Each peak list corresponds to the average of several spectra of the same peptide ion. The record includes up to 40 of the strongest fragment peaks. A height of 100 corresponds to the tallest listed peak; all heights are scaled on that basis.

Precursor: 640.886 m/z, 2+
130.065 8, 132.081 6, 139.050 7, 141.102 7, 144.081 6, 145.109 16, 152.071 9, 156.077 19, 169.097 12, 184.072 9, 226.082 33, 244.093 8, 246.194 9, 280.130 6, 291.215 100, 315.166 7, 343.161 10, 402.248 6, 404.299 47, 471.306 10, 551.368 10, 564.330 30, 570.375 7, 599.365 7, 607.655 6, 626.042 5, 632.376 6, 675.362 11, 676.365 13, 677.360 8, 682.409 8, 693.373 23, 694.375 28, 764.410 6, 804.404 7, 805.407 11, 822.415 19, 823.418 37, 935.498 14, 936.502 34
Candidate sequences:
1. (itraq4)-IVNQMFLK(itraq4) [99%]
PTMs: an iTRAQ 4-plex tag on the N-terminus and an iTRAQ 4-plex tag on K8 | Molecular formula: C54[13C]6H101N13[15N]2O13S | Monoisotopic mass: 1279.7566 Da | Intensity explained: 33% | Taxon: Plasmodium falciparum
Explained peaks:
130.065 8 "?", 132.081 6 "?", 139.050 7 "?", 141.102 7 "?", 144.081 6 "?", 145.109 16 "cleaved tag", 152.071 9 "?", 156.077 19 "?", 169.097 12 "?", 184.072 9 "?", 226.082 33 "?", 244.093 8 "?", 246.194 9 "?", 280.130 6 "?", 291.215 100 "y1", 315.166 7 "?", 343.161 10 "?", 402.248 6 "?", 404.299 47 "y2", 471.306 10 "b3", 551.368 10 "y3", 564.330 30 "?", 570.375 7 "?", 599.365 7 "b4", 607.655 6 "?", 626.042 5 "?", 632.376 6 "parent-NH3++", 675.362 11 "?", 676.365 13 "?", 677.360 8 "?", 682.409 8 "y4", 693.373 23 "?", 694.375 28 "?", 764.410 6 "?", 804.404 7 "?", 805.407 11 "?", 822.415 19 "?", 823.418 37 "?", 935.498 14 "?", 936.502 34 "?"

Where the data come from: The material is from Plasmodium falciparum. Fragmentation = HCD.